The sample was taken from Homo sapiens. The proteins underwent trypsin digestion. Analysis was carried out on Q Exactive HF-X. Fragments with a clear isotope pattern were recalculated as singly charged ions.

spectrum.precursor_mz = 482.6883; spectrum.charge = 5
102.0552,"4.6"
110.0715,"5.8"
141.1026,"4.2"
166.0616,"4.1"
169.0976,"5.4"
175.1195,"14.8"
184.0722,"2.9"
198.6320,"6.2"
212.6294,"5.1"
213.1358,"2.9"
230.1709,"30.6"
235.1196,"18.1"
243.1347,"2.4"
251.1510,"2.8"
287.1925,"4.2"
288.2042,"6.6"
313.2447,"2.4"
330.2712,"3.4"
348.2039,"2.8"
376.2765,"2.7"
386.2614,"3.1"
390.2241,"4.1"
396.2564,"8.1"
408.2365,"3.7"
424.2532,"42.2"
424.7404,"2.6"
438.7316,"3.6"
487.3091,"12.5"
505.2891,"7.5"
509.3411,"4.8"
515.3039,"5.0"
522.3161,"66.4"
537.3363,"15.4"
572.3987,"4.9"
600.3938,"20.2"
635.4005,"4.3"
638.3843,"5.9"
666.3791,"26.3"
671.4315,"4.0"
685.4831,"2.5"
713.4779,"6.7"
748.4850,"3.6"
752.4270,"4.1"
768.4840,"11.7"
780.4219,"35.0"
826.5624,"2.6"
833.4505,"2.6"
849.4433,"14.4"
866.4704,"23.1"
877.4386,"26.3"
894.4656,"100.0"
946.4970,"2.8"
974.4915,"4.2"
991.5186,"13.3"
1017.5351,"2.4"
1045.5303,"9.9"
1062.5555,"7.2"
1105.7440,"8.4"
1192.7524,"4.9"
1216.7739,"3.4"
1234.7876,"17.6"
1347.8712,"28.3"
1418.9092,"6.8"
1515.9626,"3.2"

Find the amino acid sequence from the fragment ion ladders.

Neutral mass 2408.405 Da (precursor m/z 482.6883, 5+).

y ladder as read from the C-terminus, with water plus a proton (19.018) as the base:
y1 175.1195: +156.1017 = R
y2 288.2042: +113.0847 = L/I
y4 522.3161: +234.1119 = a gap that may be A + Y, or F + S, or H + P (this step gives no order)
y5 635.4005: +113.0844 = L/I
y6 748.4850: +113.0845 = L/I
y7 1105.7440: +357.2590 = K(+229.16)
y8 1234.7876: +129.0436 = E
y9 1347.8712: +113.0836 = L/I
y10 1418.9092: +71.0380 = A
y11 1515.9626: +97.0534 = P
From the last y ion up to MH+: 893.45 = a stretch of undetermined residues

b ladder, read from the N-terminal end, beginning with a proton (1.007):
b1 287.1925: +286.1852 = G with the terminal +229.16
b2 424.2532: +137.0607 = H
b3 537.3363: +113.0831 = L/I
b4 666.3791: +129.0428 = E
b5 780.4219: +114.0428 = N
b6 894.4656: +114.0437 = N
b7 991.5186: +97.0530 = P
b8 1062.5555: +71.0369 = A

What the steps support is (+229.16)-GHLENNPALEK(+229.16)LL[234.1119]LR; they leave the rest open. Each L may be isoleucine.

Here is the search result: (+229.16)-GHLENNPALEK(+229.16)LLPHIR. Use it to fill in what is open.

PH weighs 234.112, for the gap of 234.1119.
Calculated mass 2408.406 Da; observed 2408.405 Da.

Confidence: firm
Fragment assignments: 102.0552 imm E | 110.0715 imm H | 141.1026 internal-PA-28 | 169.0976 internal-PA | 175.1195 y1 | 212.6294 b2^2 | 213.1358 y3^2 | 230.1709 whole tag | 235.1196 internal-PH | 243.1347 internal-LE | 251.1510 internal-HL | 287.1925 b1 | 288.2042 y2 | 348.2039 internal-LPH | 396.2564 a2 | 408.2365 y3-17 | 424.2532 b2 | 438.7316 b6-18^2 | 487.3091 internal-EK(+229.16) | 505.2891 y4-17 | 509.3411 a3 | 522.3161 y4 | 537.3363 b3 | 600.3938 internal-LEK(+229.16) | 635.4005 y5 | 638.3843 a4 | 666.3791 b4 | 671.4315 internal-ALEK(+229.16) | 713.4779 internal-LEK(+229.16)L | 748.4850 y6 | 752.4270 a5 | 768.4840 internal-PALEK(+229.16) | 780.4219 b5 | 866.4704 a6 | 877.4386 b6-17 | 894.4656 b6 | 974.4915 b7-17 | 991.5186 b7 | 1045.5303 b8-17 | 1062.5555 b8 | 1105.7440 y7 | 1216.7739 y8-18 | 1234.7876 y8 | 1347.8712 y9 | 1418.9092 y10 | 1515.9626 y11